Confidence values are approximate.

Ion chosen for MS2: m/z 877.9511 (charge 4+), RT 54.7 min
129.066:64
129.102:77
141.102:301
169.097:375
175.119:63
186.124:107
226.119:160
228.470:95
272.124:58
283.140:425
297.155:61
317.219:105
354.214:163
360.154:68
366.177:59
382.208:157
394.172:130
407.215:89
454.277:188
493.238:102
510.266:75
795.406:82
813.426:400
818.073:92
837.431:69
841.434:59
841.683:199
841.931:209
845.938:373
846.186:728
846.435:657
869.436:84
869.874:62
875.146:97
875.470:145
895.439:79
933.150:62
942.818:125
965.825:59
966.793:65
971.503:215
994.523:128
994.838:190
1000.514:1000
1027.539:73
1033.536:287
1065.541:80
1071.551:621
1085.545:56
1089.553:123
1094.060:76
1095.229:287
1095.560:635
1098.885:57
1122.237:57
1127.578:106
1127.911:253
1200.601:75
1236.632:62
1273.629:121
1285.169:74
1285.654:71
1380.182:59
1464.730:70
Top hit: GAPANVSSSDLTGRQEVSRIPASQTSVPFDHLGK
Reliability: highly likely
Also possible: nothing close
Error: +1.3 ppm | Intensity explained: 67% | Species: Homo sapiens | Neutral mass: 3507.775 Da | Order taken from the database: G1-A2, S8-D10, L11-T25, S26-V27, P28-D30, L32-K34
Interpreted peaks: 317.219 is y3, 454.277 is y4, 813.426 is y7, 407.215 is y7 2+, 875.146 is y24 3+, 971.503 is y27 3+, 1000.514 is y28 3+, 1033.536 is y29 3+, 1071.551 is y30 3+, 1095.229 is y31 3+, 1127.578 is y32 3+, 845.938 is y32 4+, 129.066 is b2, 226.119 is b3, 297.155 is b4, 510.266 is b6, 837.431 is b25 3+, 129.102 is y1-H2O, 186.124 is y2-H2O, 394.172 is b5-NH3, 493.238 is b6-NH3, 283.140 is internal-PAN, 360.154 is internal-PFD, 366.177 is internal-DHL, 382.208 is internal-PANV, 846.186 is y32 4+ iso1, 846.435 is y32 4+ iso2, 1095.560 is y31 3+ iso1, 1127.911 is y32 3+ iso1

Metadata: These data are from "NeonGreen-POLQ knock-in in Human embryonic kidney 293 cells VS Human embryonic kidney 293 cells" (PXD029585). The sample under study is from Homo sapiens. Conditions of this sample: strain: HEK-293T; material: nuclear extract; extract: mNeonGreen-Trap immunoprecipitation. The proteins had been digested by trypsin. The peptide ions were fragmented by HCD; the mass spectrometer was Orbitrap Exploris 480.